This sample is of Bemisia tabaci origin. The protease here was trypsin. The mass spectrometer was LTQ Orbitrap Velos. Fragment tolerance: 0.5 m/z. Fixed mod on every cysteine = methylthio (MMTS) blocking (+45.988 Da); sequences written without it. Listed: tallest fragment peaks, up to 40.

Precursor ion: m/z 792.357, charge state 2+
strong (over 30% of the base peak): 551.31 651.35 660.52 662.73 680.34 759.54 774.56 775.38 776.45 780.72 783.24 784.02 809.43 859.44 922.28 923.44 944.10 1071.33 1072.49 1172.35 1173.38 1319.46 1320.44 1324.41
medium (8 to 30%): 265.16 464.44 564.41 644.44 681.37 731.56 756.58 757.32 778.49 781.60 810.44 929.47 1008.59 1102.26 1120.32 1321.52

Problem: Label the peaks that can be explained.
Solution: 464.44 (y4), 551.31 (y5 +S), 680.34 (y6 +E), 809.43 (y7 +E), 922.28 (y8 +I), 1071.33 (y9 +C), 1172.35 (y10 +T), 1319.46 (y11 +F), 660.52 (y11++), 265.16 (b2 +TY), 775.38 (b6), 1120.32 (b9 +EES), 1324.41 (b11 +GF), 757.32 (b6-H2O), 1102.26 (b9-H2O), 783.24 (parent-H2O++), 681.37 (y6 13C), 810.44 (y7 13C), 923.44 (y8 13C), 1072.49 (y9 13C), 1173.38 (y10 13C), 1320.44 (y11 13C)

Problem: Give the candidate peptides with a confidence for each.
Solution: TYFTCIEESGFIK (firm)

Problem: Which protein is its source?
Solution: COX assembly mitochondrial protein (BEMITA_LOCUS6271, A0A9P0AA39), residues 19 to 31.

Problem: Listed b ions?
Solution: b2, b6, b9 and b11.

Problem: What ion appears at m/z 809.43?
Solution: m/z 809.43 is y7: the last 7 residues (EESGFIK), charge 1+.